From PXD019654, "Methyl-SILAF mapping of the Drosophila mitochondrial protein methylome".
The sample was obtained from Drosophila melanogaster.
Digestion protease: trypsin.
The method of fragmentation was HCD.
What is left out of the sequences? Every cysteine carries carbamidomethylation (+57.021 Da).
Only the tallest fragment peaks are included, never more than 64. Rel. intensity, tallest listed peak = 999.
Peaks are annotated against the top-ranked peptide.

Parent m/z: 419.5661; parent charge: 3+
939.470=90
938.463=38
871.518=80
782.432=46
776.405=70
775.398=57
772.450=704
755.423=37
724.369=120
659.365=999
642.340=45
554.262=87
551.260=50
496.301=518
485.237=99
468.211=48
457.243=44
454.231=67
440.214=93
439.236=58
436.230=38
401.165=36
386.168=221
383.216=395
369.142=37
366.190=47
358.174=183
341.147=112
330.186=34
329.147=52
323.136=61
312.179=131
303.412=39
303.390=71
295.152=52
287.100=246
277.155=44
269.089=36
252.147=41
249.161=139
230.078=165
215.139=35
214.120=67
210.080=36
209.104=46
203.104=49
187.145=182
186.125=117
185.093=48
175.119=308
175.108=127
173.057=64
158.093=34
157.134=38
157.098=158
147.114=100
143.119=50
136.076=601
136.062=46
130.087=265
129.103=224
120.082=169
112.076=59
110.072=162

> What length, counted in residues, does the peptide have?
11 residues.

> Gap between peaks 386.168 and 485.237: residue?
Taking the difference yields 99.069, in agreement with valine (V), residue mass 99.068.

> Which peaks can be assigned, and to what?
175.119 y1 +R, 312.179 y2 +H, 383.216 y3 +A, 496.301 y4 +L, 659.365 y5 +Y, 330.186 y5²⁺, 772.450 y6 +L, 871.518 y7 +V, 157.098 b2 +VG, 386.168 b4 +DN, 485.237 b5 +V, 158.093 y1-NH3, 295.152 y2-NH3, 366.190 y3-NH3, 642.340 y5-NH3, 755.423 y6-NH3, 369.142 b4-NH3, 468.211 b5-NH3, 129.103 a2, 358.174 a4, 457.243 a5, 173.057 int GD, 186.125 int NV-CO, 209.104 int AH, 214.120 int NV, 230.078 int DN, 249.161 int LY-CO, 277.155 int LY, 287.100 int GDN, 329.147 int DNV, 110.072 Imm-H, 136.076 Imm-Y

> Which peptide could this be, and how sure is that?
VGDNVLYLAHR 99%

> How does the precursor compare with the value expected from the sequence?
The computed m/z is 419.5630; the error is therefore +7.3 ppm.

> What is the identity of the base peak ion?
What appears at m/z 659.365 is y5, namely the last 5 residues (YLAHR), charge 1+.

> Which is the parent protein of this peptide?
Adrenodoxin-like protein 1, mitochondrial (Fdx1, P37193), residues 75 to 85 (not unique: other genes encoding it, 1).

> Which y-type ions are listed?
y1, y2, y3, y4, y5, y6 and y7.